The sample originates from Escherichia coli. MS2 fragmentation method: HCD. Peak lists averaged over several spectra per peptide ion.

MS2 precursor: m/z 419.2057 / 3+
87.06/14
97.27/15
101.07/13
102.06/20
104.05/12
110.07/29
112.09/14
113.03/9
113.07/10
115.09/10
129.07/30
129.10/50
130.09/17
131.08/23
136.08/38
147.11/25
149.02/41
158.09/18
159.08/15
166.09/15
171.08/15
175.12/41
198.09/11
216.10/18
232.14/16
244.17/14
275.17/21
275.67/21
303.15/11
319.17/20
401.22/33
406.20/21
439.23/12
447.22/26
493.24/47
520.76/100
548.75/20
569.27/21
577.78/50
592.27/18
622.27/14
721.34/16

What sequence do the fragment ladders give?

The precursor at m/z 419.2057, charge 3+, has a neutral mass of 1254.595 Da.

Reading the y ions from the C-terminus, with water plus a proton (19.018) as the start:
y1 175.12: +156.10 = R
y2 232.14: +57.02 = G
y3 319.17: +87.03 = S
y4 406.20: +87.03 = S
y5 493.24: +87.04 = S
y6 622.27: +129.03 = E
y7 721.34: +99.07 = V
Remaining mass between the last y ion and MH+: 534.26 = a gap (residues unknown)

These singly charged ions give only part of the sequence: <534.26>VESSSGR.

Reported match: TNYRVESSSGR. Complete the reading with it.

Gap 534.26 -> TNYR (534.255)
Whole peptide: calculated 1254.595 Da, measured 1254.595.

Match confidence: 99%
Fragment matches: 87.06 [imm. N] | 102.06 [imm. E] | 112.09 [imm. R-NH3] | 136.08 [imm. Y] | 158.09 [y1-NH3] | 175.12 [y1] | 198.09 [b2-H2O] | 216.10 [b2] | 232.14 [y2] | 319.17 [y3] | 406.20 [y4] | 439.23 [y8²⁺] | 493.24 [y5] | 520.76 [y9²⁺] | 569.27 [y10-NH3²⁺] | 577.78 [y10²⁺] | 622.27 [y6] | 721.34 [y7]